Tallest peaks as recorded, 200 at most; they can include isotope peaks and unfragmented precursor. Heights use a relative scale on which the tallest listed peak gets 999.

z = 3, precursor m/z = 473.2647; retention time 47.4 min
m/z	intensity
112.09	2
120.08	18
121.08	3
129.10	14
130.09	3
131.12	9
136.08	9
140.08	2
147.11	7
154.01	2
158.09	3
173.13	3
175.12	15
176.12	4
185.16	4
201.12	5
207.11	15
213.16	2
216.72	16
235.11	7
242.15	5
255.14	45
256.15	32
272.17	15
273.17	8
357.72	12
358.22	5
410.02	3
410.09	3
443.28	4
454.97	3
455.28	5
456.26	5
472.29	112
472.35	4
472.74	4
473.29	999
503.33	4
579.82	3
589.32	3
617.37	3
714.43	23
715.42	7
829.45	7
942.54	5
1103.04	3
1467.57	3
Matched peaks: 147.11 (y_1 +K) | 503.33 (y_4 +VTR) | 617.37 (y_5 +N) | 714.43 (y_6 +P) | 357.72 (y_6 2+) | 829.45 (y_7 +D) | 942.54 (y_8 +L) | 242.15 (b_2 +LQ) | 589.32 (b_5 +SFL) | 129.10 (y_1-H2O) | 130.09 (y_1-NH3) | 579.82 (y_10-H2O 2+) | 112.09 (imm. R-NH3) | 120.08 (imm. F) | 121.08 (imm. F 13C) | 358.22 (y_6 2+ 13C)
Matches:
- LQSFLDPNVTRK: confident
Modified residues: none
Chemical formula: C63H104N18O19
Precursor error: -0.2 ppm
Taxon: Mus musculus
Observed mass: 1416.772 Da
Order not shown by the fragments: L1-Q2, S3-F4, V9-R11

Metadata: The sample originates from Mus musculus. Sample details: strain: NRAS-mutated mouse melanoma cells; material: cultured melanoma cells; medium: HAM F-12 with 10% fetal bovine serum; extract: anti-ARAF immunoprecipitation, on-bead tryptic digest. Cleavage enzyme: trypsin. Fragmentation was carried out by HCD, with Q Exactive HF-X as the instrument.